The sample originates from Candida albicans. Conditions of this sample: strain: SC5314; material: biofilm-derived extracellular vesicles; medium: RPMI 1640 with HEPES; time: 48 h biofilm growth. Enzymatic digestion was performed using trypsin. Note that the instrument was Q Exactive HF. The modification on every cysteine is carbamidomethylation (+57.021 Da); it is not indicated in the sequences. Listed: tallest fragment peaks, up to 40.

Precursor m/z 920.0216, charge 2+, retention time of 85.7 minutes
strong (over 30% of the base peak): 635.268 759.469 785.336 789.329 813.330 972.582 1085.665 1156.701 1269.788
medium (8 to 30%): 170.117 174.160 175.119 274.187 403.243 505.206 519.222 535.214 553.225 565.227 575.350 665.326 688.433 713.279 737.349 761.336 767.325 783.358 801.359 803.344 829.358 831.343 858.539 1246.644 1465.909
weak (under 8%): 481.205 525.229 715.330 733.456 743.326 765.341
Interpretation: SDNGPVLALNVALSTLVR
Assignment confidence: secure
Formula: C80H139N23O26
Monoisotopic mass: 1838.0262 Da
Matched intensity: 52%
Bond coverage: 11 of 17
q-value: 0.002
Protein: Hyphally regulated cell wall protein 1 (HYR1, Q5AL03)
Position in protein: 74-91
Protein's organism: Candida albicans
Measured neutral mass: 1838.029 Da
Stretches of unproven order: S1-G4, P5-V6, S14-L16
What each peak is:
y1: 175.119
y2: 274.187
b6-NH3: 553.225
y5: 575.350
b7-H2O: 665.326
y6: 688.433
y14²⁺: 733.456
b8-NH3: 737.349
y7: 759.469
y8: 858.539
y9: 972.582
y10: 1085.665
y11: 1156.701
y12: 1269.788
y14: 1465.909